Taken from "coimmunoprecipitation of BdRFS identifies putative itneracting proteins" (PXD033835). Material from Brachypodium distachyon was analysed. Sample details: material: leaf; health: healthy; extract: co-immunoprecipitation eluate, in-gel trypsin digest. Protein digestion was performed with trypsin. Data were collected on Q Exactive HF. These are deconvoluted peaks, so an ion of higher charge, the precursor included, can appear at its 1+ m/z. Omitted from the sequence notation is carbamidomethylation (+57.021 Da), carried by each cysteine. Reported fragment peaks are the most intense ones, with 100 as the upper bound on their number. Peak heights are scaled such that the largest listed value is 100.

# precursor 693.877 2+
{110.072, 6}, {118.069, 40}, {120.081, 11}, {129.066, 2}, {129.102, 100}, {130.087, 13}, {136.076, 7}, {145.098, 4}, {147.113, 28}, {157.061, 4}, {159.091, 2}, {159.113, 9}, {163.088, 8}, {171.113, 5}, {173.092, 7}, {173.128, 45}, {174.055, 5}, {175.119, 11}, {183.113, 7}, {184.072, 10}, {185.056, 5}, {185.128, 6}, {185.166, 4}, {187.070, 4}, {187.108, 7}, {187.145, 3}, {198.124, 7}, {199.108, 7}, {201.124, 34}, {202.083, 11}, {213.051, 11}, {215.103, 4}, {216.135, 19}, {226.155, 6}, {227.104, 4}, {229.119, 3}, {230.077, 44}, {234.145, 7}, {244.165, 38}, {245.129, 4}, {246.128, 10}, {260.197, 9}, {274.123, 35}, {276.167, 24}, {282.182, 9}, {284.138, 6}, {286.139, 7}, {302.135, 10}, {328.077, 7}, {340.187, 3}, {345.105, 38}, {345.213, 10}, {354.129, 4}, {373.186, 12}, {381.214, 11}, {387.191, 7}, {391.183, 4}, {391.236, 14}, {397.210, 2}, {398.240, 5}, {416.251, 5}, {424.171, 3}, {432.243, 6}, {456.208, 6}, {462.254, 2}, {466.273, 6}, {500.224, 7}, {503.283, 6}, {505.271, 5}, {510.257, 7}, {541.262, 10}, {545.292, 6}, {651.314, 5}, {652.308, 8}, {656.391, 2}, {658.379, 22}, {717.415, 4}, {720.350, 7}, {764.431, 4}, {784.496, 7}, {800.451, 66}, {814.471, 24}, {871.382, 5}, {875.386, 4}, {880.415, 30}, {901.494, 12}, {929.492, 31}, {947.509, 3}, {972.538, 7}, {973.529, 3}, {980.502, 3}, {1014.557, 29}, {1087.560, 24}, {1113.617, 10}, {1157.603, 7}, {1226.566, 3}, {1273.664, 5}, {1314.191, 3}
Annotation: 129.102 is y1-H2O | 130.087 is y1-NH3 | 147.113 is y1 | 173.128 is a2 | 183.113 is b2-H2O | 201.124 is b2 | 260.197 is y2 | 282.182 is b3-H2O | 286.139 is int VDA | 302.135 is int SVD | 397.210 is b4-H2O | 432.243 is y4 | 503.283 is y5 | 541.262 is int PSLAGD | 800.451 is y8 | 901.494 is y9 | 972.538 is y10 | 1087.560 is y11 | 1273.664 is y13
Suggested sequence: ISVDATPSLAGDIK
Est. probability: 99%
PTMs: none | Molecular formula: C60H103N15O22 | Explained intensity: 34% | Backbone bonds with an ion: 10 of 13 | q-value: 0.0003 | From protein: Aminopeptidase (BRADI_4g28767v3, A0A0Q3ER89) | Residues: 651-664 | Observed mass: 1385.739 Da | Order not fixed by the main ion series: P7-L9, G11-D12